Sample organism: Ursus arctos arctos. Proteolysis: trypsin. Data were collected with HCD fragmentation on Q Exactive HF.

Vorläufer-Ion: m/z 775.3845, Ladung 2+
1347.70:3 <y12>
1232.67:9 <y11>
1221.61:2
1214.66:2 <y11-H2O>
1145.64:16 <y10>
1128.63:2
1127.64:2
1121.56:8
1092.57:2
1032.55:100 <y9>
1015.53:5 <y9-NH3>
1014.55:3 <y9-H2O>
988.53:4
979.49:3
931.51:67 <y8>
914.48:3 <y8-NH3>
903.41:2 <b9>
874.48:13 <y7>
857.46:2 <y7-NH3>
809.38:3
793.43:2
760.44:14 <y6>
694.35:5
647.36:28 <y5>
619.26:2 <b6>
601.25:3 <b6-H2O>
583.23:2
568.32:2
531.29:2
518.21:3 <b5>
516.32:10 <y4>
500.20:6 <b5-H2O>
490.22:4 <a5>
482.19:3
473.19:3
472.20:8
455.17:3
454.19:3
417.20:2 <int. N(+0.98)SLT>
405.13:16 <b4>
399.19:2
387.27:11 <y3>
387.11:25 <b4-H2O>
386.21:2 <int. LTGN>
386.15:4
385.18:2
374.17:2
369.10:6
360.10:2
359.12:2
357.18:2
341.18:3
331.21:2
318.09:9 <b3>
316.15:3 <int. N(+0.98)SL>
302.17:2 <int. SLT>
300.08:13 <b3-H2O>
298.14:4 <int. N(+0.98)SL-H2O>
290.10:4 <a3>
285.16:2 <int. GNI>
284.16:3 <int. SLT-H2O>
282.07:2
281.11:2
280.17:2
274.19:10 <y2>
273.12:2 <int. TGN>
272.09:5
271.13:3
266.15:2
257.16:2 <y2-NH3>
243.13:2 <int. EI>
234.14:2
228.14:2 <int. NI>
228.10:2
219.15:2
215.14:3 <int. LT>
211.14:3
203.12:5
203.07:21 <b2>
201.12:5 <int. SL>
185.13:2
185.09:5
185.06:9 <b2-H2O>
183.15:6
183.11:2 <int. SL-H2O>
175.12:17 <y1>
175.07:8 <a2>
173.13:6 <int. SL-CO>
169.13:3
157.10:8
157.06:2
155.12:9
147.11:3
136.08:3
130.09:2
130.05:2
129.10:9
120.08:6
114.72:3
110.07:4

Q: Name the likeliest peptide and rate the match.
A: DSN(+0.98)SLTGNIMEIVR, 99%

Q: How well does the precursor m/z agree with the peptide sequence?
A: The m/z should be 775.3800 in theory, so the error is +5.9 ppm.

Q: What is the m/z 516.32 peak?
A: Identity of m/z 516.32: y4 - the last 4 residues (EIVR), charge 1+.

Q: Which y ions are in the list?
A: y1, y2, y3, y4, y5, y6, y7, y8, y9, y10, y11 and y12.

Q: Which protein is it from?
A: Fibrinogen alpha chain (A0A452RFM8, Ursus americanus), residues 101 to 114; it is shared, with other genes numbering 2.